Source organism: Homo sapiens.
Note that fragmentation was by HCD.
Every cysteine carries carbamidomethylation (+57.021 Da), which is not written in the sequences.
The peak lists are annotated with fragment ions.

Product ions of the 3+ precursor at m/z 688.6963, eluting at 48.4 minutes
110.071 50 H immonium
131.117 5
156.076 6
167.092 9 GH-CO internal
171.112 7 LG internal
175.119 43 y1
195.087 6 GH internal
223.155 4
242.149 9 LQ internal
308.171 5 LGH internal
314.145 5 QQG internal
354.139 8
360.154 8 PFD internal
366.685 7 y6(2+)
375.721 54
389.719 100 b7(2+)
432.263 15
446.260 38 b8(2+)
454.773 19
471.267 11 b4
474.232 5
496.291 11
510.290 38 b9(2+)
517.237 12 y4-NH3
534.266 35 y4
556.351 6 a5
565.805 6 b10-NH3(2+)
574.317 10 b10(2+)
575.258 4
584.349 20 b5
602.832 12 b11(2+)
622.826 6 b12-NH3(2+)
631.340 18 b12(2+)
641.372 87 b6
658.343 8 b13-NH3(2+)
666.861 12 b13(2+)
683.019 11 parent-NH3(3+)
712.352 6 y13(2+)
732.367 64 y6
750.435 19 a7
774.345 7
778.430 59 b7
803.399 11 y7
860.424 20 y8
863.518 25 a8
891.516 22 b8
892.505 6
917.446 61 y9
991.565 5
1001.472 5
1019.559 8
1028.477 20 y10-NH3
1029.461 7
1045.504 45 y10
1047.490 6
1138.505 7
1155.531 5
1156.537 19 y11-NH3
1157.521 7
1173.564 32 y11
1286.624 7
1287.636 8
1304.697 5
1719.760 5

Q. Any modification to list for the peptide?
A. No modifications to list.

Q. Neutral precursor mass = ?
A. Applying (m/z − 1.00728) × 3 yields 2063.067 Da.

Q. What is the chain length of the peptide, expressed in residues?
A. Peptide length = 19 residues.

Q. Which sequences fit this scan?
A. RTNVLGHLQQGGAPTPFDR
Confidence: 0.99
Other possibilities: none

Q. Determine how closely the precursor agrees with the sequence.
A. Calc. m/z 688.6960, error +0.5 ppm.

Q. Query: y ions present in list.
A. y1, y4, y6, y7, y8, y9, y10, y11 and y13.

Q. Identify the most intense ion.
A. At m/z 389.719 the ion is b7(2+), which denotes the first 7 residues (RTNVLGH), charge 2+.